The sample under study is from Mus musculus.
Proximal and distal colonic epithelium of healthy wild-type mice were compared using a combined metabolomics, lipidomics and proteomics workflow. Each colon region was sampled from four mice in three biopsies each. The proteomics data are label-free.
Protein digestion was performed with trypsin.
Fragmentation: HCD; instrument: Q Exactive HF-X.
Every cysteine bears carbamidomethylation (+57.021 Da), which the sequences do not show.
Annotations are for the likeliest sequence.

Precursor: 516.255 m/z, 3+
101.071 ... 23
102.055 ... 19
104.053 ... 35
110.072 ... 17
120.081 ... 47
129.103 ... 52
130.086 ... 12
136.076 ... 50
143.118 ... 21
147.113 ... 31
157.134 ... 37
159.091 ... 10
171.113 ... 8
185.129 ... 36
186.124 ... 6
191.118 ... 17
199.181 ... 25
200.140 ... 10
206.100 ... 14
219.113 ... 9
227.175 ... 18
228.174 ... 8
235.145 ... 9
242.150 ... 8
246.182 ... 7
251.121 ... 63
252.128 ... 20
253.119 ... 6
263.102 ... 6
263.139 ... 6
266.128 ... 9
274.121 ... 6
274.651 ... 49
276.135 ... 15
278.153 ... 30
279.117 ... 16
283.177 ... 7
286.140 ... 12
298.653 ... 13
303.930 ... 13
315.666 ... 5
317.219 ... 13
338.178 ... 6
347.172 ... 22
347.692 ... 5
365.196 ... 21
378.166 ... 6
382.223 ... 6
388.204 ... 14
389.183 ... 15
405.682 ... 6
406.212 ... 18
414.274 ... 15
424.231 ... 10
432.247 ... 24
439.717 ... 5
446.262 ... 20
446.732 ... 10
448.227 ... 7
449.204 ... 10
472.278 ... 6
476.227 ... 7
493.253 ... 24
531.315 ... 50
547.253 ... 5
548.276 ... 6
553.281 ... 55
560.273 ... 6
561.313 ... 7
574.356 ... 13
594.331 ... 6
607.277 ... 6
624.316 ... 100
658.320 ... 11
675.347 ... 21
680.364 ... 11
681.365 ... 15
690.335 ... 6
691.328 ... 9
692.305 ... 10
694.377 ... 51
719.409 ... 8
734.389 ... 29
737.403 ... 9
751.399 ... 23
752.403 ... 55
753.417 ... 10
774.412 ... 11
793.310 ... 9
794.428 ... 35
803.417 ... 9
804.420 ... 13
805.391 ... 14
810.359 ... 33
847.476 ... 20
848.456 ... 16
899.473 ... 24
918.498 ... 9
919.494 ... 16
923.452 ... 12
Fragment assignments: imm(Q) at 101.071, imm(E) at 102.055, imm(M) at 104.053, imm(H) at 110.072, imm(F) at 120.081, y1-H2O at 129.103, y1-NH3 at 130.086, y1 at 147.113, a2 at 200.140, internal-GLA at 242.150, y2 at 278.153, internal-AFQ at 347.172, b3 at 365.196, y3-H2O at 388.204, y3-NH3 at 389.183, b7++ at 405.682, y3 at 406.212, b4-NH3 at 476.227, b4 at 493.253, y4 at 553.281, y5 at 624.316, y6 at 737.403, y7 at 794.428, b7 at 810.359
Possible identities:
  LNHQMEGLAFQMK, 99%
Monoisotopic mass: 1545.7432 Da | Bonds covered: 9 of 12 | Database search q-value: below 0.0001 | Protein: Apolipoprotein A-IV (Apoa4, P06728) | Precursor neutral mass: 1545.743 Da